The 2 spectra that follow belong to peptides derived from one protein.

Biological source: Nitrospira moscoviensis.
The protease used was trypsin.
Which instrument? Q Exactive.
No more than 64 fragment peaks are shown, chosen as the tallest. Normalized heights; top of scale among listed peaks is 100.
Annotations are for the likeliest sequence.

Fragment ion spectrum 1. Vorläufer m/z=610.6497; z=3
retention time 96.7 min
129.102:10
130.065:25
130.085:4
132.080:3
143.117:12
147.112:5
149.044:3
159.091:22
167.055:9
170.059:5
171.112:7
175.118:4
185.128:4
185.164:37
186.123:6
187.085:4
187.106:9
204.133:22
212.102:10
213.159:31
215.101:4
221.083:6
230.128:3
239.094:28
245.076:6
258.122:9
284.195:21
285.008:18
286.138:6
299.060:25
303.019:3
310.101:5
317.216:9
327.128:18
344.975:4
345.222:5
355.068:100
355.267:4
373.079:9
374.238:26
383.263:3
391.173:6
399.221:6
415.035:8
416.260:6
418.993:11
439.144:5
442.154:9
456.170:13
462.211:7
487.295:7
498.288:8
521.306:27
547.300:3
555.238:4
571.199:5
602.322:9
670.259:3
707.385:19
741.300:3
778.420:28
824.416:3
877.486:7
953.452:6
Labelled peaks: 129.102 (y1-H2O); 130.085 (y1-NH3); 147.112 (y1); 159.091 (W immonium); 185.164 (a2); 186.123 (y2-H2O); 187.106 (y2-NH3); 204.133 (y2); 213.159 (b2); 284.195 (b3); 286.138 (AVD internal); 317.216 (y3); 327.128 (DPN internal); 355.267 (a4); 374.238 (y4); 383.263 (b4); 391.173 (WFG internal); 399.221 (LAVD internal); 442.154 (DPND internal); 456.170 (PNDE internal); 462.211 (AWFG internal); 498.288 (b5); 521.306 (y5); 555.238 (PNDEV internal); 707.385 (y6); 778.420 (y7); 824.416 (b8); 877.486 (y8); 953.452 (b9)
Peptide call: VLAVDPNDEVAWFGLGK
Reliability: 0.99
Next best: n/a

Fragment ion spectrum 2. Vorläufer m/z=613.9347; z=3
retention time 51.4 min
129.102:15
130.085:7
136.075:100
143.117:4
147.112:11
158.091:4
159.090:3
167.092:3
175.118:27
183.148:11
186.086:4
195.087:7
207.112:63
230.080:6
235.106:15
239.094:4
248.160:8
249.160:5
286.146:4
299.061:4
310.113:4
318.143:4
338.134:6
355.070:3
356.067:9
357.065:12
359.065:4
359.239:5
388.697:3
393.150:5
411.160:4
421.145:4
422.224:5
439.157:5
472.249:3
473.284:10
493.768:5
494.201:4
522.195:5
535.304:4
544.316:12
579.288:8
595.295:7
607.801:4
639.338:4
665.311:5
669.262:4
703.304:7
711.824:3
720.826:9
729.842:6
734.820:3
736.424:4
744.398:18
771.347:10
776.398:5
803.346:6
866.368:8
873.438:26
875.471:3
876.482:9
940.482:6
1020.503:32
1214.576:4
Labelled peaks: 136.075 (Y immonium); 158.091 (y1-NH3); 167.092 (GH-CO internal); 175.118 (y1); 186.086 (AN internal); 195.087 (GH internal); 207.112 (a2); 235.106 (b2); 310.113 (DGH internal); 318.143 (b3-CH4SO); 359.239 (y3); 439.157 (EDGH internal); 473.284 (y4); 544.316 (y5); 579.288 (y10(2+)); 607.801 (y11(2+)); 665.311 (y12(2+)); 720.826 (y13-H2O(2+)); 729.842 (y13(2+)); 744.398 (y7); 771.347 (y14-CH4SO(2+)); 803.346 (y14(2+)); 873.438 (y8); 1020.503 (y9); 1214.576 (y11)
Peptide call: AYM(ox)EDGHFEEAANALR
Reliability: 0.99
Next best: n/a

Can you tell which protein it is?
Uncharacterized protein (NITMOv2_3600, A0A0K2GHA6).

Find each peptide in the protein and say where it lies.
VLAVDPNDEVAWFGLGK (12-28), AYMEDGHFEEAANALR (29-44).

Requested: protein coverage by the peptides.
Of the 105 residues in the protein, the peptides cover 33, or 31%.